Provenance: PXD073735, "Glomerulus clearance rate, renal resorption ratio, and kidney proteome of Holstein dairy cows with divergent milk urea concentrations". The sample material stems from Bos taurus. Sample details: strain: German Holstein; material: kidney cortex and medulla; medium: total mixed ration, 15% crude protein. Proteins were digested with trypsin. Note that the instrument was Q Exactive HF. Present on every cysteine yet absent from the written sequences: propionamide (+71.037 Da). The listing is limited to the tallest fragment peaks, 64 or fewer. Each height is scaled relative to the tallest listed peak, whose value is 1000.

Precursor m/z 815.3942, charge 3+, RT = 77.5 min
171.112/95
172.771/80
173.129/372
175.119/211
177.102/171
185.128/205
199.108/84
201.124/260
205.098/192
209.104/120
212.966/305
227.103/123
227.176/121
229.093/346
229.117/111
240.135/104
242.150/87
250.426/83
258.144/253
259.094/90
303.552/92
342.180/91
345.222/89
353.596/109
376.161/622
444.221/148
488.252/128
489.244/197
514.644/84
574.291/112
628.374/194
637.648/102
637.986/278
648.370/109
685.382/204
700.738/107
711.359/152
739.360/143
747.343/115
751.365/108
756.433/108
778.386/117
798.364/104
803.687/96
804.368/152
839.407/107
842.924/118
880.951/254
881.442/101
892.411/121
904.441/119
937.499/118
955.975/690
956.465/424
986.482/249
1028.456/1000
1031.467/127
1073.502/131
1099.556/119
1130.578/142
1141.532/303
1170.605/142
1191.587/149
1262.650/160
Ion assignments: 175.119 is y1 +R; 345.222 is y3 +VA; 574.291 is y6 +GGD; 711.359 is y7 +H; 839.407 is y8 +Q; 986.482 is y9 +F; 1099.556 is y10 +L; 1170.605 is y11 +A; 842.924 is y16^2+; 955.975 is y18^2+ +PE; 201.124 is b2 +SL; 258.144 is b3 +G; 240.135 is b3-18; 173.129 is a2
Interpretation: SLGFEPEEGSLQALFQHGGDVAR
Match confidence: fairly confident
Calculated mass: 2443.1768 Da; Explained intensity: 25%; Bond coverage: 12 of 22; Protein: E3 ubiquitin-protein ligase RNF31 (RNF31, E1BMK3); Protein positions: 583-605; Measured neutral mass: 2443.161 Da; Order taken from the database: S1-L2, F4-E5, P6-E7, E8-Q12, G18-D20, V21-A22